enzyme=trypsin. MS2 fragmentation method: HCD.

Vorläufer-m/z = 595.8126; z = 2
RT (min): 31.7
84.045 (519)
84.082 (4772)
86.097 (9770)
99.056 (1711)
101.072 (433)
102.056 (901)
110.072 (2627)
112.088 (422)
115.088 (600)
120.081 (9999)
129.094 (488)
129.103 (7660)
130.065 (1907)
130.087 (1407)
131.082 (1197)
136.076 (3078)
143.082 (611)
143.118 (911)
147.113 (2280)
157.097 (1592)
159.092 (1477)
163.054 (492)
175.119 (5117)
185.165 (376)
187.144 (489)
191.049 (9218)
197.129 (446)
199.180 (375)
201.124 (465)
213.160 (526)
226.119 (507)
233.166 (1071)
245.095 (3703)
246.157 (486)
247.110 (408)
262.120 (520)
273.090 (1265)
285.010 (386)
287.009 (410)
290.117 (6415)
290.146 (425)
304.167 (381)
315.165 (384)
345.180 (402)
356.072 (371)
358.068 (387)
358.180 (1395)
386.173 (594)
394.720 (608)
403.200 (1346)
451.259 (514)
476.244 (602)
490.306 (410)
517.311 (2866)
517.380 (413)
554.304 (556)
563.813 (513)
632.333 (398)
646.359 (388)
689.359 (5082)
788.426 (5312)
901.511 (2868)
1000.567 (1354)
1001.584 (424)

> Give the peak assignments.
y1: 175.12
y2: 290.15
y4: 517.31
y5: 632.33
y6: 689.36
y6²⁺: 345.18
y7: 788.43
y7²⁺: 394.72
y8: 901.51
y8²⁺: 451.26
b1: 191.05
b2: 290.12
b3: 403.20
b2-CH4SO: 226.12
a1: 163.05
a2: 262.12
precursor-CH4SO²⁺: 563.81
int VG-CO: 129.10
int VG: 157.10
int VL-CO: 185.17
int VL: 213.16
immonium K-NH3: 84.08
immonium L/I: 86.10
immonium R-NH3: 112.09

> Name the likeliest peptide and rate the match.
[+43.0058]-M[+15.9949]VLVGDVKDR (almost certain, 99%)

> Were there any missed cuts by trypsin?
The chain stayed uncut after K8, which makes 1.

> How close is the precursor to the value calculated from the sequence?
The calculated m/z is 595.8135, so the error is -1.6 ppm.